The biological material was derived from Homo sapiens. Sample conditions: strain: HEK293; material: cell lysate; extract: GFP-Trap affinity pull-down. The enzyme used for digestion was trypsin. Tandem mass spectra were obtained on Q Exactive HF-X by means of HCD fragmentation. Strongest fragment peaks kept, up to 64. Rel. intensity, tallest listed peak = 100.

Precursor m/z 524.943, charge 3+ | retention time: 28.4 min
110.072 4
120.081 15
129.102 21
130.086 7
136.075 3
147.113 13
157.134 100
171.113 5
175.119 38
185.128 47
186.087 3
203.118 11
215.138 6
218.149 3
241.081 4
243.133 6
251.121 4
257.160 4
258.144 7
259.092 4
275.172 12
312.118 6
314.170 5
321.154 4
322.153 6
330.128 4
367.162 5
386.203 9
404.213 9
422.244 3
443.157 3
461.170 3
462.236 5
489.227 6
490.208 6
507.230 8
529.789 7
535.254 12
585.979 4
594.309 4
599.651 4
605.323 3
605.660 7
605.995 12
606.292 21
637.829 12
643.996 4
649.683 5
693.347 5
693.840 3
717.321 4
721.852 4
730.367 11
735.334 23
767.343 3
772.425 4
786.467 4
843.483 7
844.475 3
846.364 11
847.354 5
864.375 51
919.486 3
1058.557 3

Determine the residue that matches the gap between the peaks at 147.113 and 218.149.
The gap comes to 71.036. The residue that fits is alanine (A), residue mass 71.037.

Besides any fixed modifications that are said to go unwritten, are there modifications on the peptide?
Nope.

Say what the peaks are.
  147.11 y1 +K
  218.15 y2 +A
  786.47 y7
  843.48 y8 +G
  422.24 y8++
  1058.56 y10 +SQ
  529.79 y10++
  594.31 y11++ +E
  637.83 y12++ +S
  730.37 y14++ +GQ
  171.11 b2 +LG
  386.20 b4 +QS
  129.10 y1-H2O
  130.09 y1-NH3
  693.35 y13-NH3++
  721.85 y14-NH3++
  120.08 Imm-F

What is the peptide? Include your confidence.
LGQSESQGPPRAFAK [99%]